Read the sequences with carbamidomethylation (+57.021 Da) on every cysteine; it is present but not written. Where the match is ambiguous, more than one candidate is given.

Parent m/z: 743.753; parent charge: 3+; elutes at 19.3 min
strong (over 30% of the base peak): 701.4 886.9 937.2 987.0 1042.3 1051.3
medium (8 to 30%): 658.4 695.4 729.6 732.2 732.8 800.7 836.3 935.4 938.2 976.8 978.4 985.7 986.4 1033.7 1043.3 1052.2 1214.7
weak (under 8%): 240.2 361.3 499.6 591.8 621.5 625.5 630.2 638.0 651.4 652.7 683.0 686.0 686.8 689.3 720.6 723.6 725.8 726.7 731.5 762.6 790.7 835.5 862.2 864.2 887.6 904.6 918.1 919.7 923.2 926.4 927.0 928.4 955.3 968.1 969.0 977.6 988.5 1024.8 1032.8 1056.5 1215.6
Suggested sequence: KEVTTATKRPEVVNSVETLK - 99%
Modifications: none
Explained intensity: 65%
Neutral mass: 2228.237 Da
Stretches of unproven order: P10-E11, N14-E17
What each peak is:
361.3  y3
621.5  b11 2+
658.4  y6-H2O or y18 3+
686.0  y12 2+
701.4  y19 3+
720.6  b13 2+
731.5  b7
800.7  y14 2+
836.3  y15 2+
886.9  y16 2+
935.4  b17 2+
937.2  y17 2+
976.8  b18-H2O 2+
985.7  b18 2+
987.0  y18 2+
988.5  y9
1042.3  b19 2+
1051.3  y19 2+
1214.7  y11
1215.6  y11 isotope

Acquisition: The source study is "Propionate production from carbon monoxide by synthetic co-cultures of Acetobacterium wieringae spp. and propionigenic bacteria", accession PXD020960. Species in the dataset: Acetobacterium wieringae and Anaerotignum neopropionicum DSM 3847. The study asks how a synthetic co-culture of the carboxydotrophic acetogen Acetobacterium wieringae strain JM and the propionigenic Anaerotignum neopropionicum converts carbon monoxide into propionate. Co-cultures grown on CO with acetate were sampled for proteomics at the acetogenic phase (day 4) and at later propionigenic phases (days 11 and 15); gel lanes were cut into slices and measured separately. Recorded for this sample: strain: Acetobacterium wieringae strain JM + Anaerotignum neopropionicum DSM 3847; material: cell pellet; treatment: carbon monoxide with 20 mM acetate; medium: basal medium with 1 mM formate, 0.1 g/L yeast extract, 20 mM acetate, CO/N2/CO2 (50:30:20) headspace; time: day 15; extract: SDS lysate, in-gel trypsin digest; fraction: gel slice 1. The protein sample was treated with trypsin for digestion. Fragmentation was carried out by CID, with LTQ Orbitrap as the instrument. Expect fragment mass errors of up to 0.5 m/z.